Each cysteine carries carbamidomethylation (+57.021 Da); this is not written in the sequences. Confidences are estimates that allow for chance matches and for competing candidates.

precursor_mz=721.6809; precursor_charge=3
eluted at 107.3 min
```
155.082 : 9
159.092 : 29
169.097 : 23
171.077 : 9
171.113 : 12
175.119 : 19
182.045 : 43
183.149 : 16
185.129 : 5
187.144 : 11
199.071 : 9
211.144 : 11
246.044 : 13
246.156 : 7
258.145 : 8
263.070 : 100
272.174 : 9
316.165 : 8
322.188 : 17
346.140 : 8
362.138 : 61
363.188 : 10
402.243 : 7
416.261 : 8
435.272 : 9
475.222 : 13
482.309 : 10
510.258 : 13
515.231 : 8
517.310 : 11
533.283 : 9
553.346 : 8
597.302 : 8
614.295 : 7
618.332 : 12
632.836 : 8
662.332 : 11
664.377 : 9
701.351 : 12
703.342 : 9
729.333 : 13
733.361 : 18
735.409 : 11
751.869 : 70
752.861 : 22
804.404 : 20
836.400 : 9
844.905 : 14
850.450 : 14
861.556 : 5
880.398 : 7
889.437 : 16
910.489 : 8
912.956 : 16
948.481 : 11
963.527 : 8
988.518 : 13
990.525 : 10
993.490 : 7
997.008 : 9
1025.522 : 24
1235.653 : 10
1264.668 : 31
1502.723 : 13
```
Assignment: DM[+15.9949]VLWPGSCIVHEIFSEK
Match confidence: 99%
Calculated mass: 2162.0176 Da; Mass error: +1.5 ppm; Matched intensity: 41%; Bond coverage: 9 of 17; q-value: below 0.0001; From protein: Quinolinate synthase (nadA, Q1D951); Organism: Myxococcus xanthus
Assigned peaks:
m/z 363.19: y3
m/z 510.26: y4
m/z 889.44: y7
m/z 988.52: y8
m/z 703.34: y12 2+
m/z 1502.72: y13
m/z 751.87: y13 2+
m/z 844.91: y14 2+
m/z 263.07: b2
m/z 362.14: b3
m/z 475.22: b4
m/z 258.15: y2-H2O
m/z 836.40: y14-NH3 2+
m/z 199.07: b2-CH4SO
m/z 597.30: b5-CH4SO
m/z 515.23: internal-PGSCI
m/z 614.30: internal-PGSCIV
m/z 159.09: imm(W)

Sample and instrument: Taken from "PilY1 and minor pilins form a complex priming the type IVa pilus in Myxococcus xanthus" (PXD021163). In terms of species, the sample is from Myxococcus xanthus DK 1622. Experimental condition: strain: DK1622 derivative. The digest was prepared with trypsin. For these measurements the instrument was Q Exactive.